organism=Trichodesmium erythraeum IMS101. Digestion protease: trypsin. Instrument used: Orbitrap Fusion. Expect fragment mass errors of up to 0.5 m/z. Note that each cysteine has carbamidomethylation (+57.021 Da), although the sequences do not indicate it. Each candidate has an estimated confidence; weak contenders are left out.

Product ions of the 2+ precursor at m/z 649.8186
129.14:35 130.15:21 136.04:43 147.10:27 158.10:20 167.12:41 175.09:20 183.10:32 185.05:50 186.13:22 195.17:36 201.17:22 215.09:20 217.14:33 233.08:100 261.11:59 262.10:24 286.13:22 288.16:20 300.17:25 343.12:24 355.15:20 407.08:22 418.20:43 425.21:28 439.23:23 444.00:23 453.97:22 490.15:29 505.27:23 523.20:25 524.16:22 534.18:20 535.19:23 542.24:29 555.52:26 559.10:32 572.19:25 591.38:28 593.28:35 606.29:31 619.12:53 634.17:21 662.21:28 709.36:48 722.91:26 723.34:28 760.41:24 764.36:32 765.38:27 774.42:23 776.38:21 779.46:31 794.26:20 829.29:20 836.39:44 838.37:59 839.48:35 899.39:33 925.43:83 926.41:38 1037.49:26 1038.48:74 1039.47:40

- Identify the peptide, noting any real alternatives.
  EMISEYQTAVK
Estimated confidence: firm

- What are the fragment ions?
  129.14,y1-18
136.04,imm(Y)
147.10,y1
233.08,a2
261.11,b2
300.17,y3-17
355.15,y6^2+
418.20,y4
572.19,b5-18
709.36,y6
838.37,y7
839.48,y7 13C
925.43,y8
926.41,y8 13C
1038.48,y9
1039.47,y9 13C

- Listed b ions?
  b2.

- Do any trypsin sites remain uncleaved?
  Missed cleavages: none.